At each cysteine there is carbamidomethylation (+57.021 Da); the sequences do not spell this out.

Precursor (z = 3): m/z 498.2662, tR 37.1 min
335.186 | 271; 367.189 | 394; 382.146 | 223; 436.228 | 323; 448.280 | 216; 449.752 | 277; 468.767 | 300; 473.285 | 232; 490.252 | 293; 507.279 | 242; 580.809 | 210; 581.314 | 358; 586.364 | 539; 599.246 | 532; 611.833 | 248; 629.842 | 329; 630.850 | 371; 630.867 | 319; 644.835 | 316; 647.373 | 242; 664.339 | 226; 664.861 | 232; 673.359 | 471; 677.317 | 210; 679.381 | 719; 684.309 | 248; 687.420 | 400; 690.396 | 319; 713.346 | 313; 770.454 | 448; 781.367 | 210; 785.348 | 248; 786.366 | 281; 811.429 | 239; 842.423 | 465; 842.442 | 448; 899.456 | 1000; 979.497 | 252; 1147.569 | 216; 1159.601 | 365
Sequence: FSVFNHAEIITSK [99%]
Chemical formula: C69H105N17O20
Theoretical neutral mass: 1491.7722 Da
Precursor error: +3.1 ppm
Share of listed intensity explained: 19%
Cleavages seen: 7 of 12
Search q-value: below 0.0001
Neutral mass: 1491.777 Da
Assigned peaks:
673.359 → y12^2+
1159.601 → y10
629.842 → y11^2+
690.396 → y6
786.366 → b7-NH3
449.752 → y8^2+
335.186 → y3
448.280 → y4

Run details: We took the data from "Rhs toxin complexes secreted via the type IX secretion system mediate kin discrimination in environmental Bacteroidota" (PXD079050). Taxonomy: Chryseobacterium nematophagum. Enzyme: trypsin. Spectra were acquired on timsTOF HT.